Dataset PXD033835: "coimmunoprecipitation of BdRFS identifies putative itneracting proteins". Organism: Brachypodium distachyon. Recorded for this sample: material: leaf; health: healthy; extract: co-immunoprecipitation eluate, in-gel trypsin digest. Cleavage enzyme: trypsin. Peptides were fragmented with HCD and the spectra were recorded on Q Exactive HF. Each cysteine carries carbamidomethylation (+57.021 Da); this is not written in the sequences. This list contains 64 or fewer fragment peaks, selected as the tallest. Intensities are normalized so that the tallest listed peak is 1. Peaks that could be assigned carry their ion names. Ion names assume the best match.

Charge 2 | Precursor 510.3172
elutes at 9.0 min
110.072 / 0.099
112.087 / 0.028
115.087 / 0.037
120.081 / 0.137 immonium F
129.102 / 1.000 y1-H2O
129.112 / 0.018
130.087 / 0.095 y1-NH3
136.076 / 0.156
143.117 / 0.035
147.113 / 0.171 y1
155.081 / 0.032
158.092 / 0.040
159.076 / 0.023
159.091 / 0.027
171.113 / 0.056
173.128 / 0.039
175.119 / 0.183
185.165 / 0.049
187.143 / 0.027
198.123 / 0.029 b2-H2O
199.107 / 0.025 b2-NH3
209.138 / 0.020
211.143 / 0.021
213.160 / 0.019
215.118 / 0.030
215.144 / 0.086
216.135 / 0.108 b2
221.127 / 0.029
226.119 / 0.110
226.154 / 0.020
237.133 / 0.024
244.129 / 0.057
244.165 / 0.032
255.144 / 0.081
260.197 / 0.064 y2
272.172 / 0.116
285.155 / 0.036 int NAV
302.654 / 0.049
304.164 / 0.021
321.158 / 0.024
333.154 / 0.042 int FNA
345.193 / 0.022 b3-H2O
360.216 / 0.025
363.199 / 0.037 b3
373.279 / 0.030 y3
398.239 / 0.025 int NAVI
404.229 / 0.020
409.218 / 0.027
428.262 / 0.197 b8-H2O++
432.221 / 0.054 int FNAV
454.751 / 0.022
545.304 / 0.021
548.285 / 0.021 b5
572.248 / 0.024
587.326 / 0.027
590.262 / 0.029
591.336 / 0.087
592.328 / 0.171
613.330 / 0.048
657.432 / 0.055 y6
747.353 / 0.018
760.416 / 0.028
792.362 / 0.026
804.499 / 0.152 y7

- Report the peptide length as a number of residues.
  A total of 9 residues.

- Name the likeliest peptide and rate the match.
  #1 SKFNAVILK (confidence 99%)